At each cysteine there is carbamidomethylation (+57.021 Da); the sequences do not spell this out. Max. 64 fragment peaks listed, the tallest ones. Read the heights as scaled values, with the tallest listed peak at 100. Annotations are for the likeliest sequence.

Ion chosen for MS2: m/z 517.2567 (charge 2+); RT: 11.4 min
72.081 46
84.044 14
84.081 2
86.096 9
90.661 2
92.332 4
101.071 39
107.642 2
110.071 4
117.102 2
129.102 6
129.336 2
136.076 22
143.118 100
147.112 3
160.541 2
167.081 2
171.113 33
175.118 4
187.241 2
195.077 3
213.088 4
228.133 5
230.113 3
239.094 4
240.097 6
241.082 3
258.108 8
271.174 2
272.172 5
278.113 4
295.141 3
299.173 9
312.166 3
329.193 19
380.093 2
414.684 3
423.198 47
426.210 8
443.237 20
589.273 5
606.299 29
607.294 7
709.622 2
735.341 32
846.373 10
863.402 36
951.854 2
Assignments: 175.12 -> y1+ +R | 272.17 -> y2+ +P | 329.19 -> y3+ +G | 443.24 -> y4+ +N | 606.30 -> y5+ +Y | 735.34 -> y6+ +E | 863.40 -> y7+ +Q | 171.11 -> b2+ +AV | 299.17 -> b3+ +Q | 312.17 -> y3-NH3+ | 426.21 -> y4-NH3+ | 589.27 -> y5-NH3+ | 295.14 -> y5-NH3++ | 846.37 -> y7-NH3+ | 423.20 -> y7-H2O++ | 143.12 -> a2+ | 271.17 -> a3+ | 228.13 -> VQ internal | 230.11 -> QE-CO internal | 240.10 -> QE-H2O internal | 258.11 -> QE internal | 278.11 -> YN internal | 72.08 -> immonium V | 84.04 -> immonium E-H2O | 101.07 -> immonium Q | 136.08 -> immonium Y
Leading candidate: AVQEYNGPR
Reliability: secure, 99%
Formula: C44H68N14O15
Calculated monoisotopic mass: 1032.4989 Da
Matched intensity: 87%
Backbone bonds with an ion: 7 of 8
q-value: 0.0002
Observed mass: 1032.499 Da
Order not fixed by the main ion series: A1-V2

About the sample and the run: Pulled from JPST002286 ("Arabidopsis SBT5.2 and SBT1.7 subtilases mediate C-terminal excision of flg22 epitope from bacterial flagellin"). The sample: organism: Arabidopsis thaliana; strain: Columbia; material: native 2D gel piece of submerged culture medium; genotype: wild type; medium: B5 liquid medium with 1% sucrose; extract: in-gel Lys-C/trypsin digest. Protein digestion was performed with trypsin. Fragmentation was carried out by HCD, with Q Exactive as the instrument.